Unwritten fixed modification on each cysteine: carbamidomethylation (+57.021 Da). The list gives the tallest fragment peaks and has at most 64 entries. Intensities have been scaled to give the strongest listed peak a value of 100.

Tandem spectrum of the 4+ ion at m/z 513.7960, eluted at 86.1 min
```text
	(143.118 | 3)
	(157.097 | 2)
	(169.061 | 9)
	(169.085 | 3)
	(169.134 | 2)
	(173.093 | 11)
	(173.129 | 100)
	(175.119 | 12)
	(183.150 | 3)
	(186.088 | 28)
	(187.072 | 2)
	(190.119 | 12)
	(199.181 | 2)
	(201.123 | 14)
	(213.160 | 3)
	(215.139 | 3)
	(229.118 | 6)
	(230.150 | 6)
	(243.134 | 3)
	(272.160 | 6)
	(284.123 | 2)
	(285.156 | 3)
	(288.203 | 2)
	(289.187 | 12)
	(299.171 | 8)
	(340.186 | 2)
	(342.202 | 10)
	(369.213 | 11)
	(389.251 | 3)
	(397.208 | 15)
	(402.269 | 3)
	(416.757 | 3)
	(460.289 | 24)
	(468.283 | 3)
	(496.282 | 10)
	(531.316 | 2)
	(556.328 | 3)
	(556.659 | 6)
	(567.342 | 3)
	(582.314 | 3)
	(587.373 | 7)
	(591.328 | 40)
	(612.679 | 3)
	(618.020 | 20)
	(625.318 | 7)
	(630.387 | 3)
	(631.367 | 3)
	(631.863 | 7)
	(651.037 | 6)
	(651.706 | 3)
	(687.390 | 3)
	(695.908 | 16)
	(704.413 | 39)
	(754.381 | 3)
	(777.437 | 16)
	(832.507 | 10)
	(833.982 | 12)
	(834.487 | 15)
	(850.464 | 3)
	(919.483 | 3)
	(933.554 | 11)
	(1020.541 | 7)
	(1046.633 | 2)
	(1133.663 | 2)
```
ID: TVGQLYKESLTKLMATLR (99%)
Mods: none | Molecular formula: C91H158N24O27S | Calculated mass: 2051.1449 Da | Precursor mass error: +4.9 ppm | Explained intensity: 71% | Backbone bonds with an ion: 16 of 17 | Observed mass: 2051.155 Da | Stretches of unproven order: G3-Q4
Annotation: {"175.119": "y1", "288.203": "y2", "389.251": "y3", "460.289": "y4", "591.328": "y5", "704.413": "y6", "832.507": "y7", "416.757": "y7^2", "933.554": "y8", "1046.633": "y9", "1133.663": "y10", "567.342": "y10^2", "631.863": "y11^2", "695.908": "y12^2", "777.437": "y13^2", "833.982": "y14^2", "556.328": "y14^3", "618.020": "y16^3", "651.037": "y17^3", "201.123": "b2", "919.483": "b8", "687.390": "y6-NH3", "173.129": "a2", "230.150": "a3", "157.097": "int VG", "173.093": "int AT", "186.088": "int GQ", "215.139": "int LT", "285.156": "int VGQ", "299.171": "int GQL", "834.487": "y14^2+i"}

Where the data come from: In terms of species, the sample is from Homo sapiens. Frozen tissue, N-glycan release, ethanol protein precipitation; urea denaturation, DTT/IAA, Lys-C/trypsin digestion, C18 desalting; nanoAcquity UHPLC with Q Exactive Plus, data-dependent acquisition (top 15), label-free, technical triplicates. Conditions of this sample: material: lung tissue; clinical group: adjacent non-malignant lung tissue; method: nanoLC-MS/MS, Q Exactive Plus, data-dependent, label-free. Cleaved with trypsin. Dissociation method: HCD.